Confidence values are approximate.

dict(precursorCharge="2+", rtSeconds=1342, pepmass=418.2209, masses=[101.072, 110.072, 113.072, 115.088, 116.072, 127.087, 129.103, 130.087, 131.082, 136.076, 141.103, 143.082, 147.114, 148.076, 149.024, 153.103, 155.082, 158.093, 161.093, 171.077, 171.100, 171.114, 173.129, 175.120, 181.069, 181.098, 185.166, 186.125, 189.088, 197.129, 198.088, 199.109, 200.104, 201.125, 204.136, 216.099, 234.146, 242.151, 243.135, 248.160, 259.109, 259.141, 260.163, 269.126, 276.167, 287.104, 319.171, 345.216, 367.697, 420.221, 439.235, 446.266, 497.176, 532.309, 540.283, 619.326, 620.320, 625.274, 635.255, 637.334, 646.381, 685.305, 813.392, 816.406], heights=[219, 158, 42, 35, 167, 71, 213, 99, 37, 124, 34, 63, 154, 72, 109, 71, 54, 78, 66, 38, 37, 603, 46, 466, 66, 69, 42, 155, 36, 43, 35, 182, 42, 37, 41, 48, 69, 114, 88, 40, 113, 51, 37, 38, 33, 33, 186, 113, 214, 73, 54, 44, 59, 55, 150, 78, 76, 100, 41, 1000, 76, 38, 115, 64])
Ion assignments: 175.120 y1 +R; 276.167 y2 +T; 439.235 y3 +Y; 540.283 y4 +T; 637.334 y5 +P; 319.171 y5²⁺; 367.697 y6²⁺ +P; 199.109 b2 +TP; 158.093 y1-NH3; 259.141 y2-NH3; 619.326 y5-H2O; 181.098 b2-H2O; 171.114 a2; 136.076 imm Y
Likeliest peptide: TPPTYTR
Assignment confidence: secure, 99%
Alternatives: none
Mods: none; Mass error: +4.4 ppm; Explained intensity: 47%; Bond coverage: 6 of 6; Protein: V-type proton ATPase subunit a (VPH1, Q59R99); Position in protein: 370-376; Protein's organism: Candida albicans; Precursor neutral mass: 834.427 Da; Residues whose order the peaks leave open: none

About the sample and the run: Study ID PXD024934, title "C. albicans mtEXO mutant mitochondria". Sampled organism(s): Candida albicans. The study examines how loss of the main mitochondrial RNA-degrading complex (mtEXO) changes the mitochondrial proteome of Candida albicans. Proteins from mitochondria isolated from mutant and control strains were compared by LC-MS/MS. Recorded for this sample: material: isolated mitochondria; extract: FASP trypsin digest. Proteins were cut into peptides with trypsin. Spectra were acquired by HCD fragmentation; the instrument was LTQ Orbitrap Elite.